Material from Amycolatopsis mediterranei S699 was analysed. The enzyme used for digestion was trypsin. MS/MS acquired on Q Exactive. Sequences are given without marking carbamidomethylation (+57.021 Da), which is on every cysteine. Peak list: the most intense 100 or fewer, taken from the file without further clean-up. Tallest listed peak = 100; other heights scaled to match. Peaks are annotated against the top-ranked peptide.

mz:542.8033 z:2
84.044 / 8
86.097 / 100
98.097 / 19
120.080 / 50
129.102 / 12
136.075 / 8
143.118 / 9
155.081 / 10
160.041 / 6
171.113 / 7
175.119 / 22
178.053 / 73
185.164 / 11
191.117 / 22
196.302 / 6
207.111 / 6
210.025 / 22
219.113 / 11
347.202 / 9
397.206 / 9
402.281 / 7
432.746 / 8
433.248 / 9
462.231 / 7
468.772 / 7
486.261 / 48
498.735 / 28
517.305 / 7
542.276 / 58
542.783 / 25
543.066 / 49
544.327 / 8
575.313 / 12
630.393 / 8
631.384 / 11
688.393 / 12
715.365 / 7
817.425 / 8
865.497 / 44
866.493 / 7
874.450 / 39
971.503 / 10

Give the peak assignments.
y1 +R = 175.119 | y3 +TA = 347.202 | y4 +D = 462.231 | y5 +L = 575.313 | y6 +L = 688.393 | y7 +E = 817.425 | y8 +G = 874.450 | y9 +P = 971.503 | y9(2+) = 486.261 | b4 = 397.206 | immonium E-H2O = 84.044 | immonium L/I = 86.097

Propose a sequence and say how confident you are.
IPGELLDTAR
Probability: 0.99

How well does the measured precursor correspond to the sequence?
-0.3 ppm, based on a calculated m/z of 542.8035.